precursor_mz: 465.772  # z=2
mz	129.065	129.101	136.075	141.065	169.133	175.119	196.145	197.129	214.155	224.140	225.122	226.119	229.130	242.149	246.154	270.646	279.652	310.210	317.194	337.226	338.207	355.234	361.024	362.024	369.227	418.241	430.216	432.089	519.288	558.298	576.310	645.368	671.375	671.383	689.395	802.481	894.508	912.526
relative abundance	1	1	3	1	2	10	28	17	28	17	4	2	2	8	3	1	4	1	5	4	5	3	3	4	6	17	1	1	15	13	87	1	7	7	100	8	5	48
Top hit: QLLGTTAAR [99%]
Calculated monoisotopic mass: 929.5294 Da
Bonds covered: 8 of 8
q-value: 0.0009
Protein: alpha-1,2-Mannosidase (LOC113495555, A0A7E5VP90)
Residues: 524-532
Organism: Trichoplusia ni
Neutral mass: 929.529 Da
Peak identities: 175.119: y1+; 214.155: a2+; 224.140: b2-H2O+; 225.122: b2-NH3+; 229.130: y2-NH3+; 242.149: b2+; 246.154: y2+; 279.652: y6-H2O++; 317.194: y3+; 337.226: b3-H2O+; 338.207: b3-NH3+; 355.234: b3+; 418.241: y4+; 519.288: y5+; 558.298: y6-H2O+; 576.310: y6+; 671.383: y7-H2O+; 689.395: y7+; 802.481: y8+

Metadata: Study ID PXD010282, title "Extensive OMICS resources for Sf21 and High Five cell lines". Organisms in this study: Spodoptera frugiperda and Trichoplusia ni. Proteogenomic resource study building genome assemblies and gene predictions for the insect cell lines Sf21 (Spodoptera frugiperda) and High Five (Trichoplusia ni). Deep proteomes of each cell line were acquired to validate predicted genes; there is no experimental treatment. The sample: strain: High Five; material: cells; extract: tryptic peptides, high pH reversed-phase prefractionated; method: MaxQuant Andromeda peak list, HCD FTMS. Enzyme: trypsin. Note that fragments of known charge are reported as if singly charged.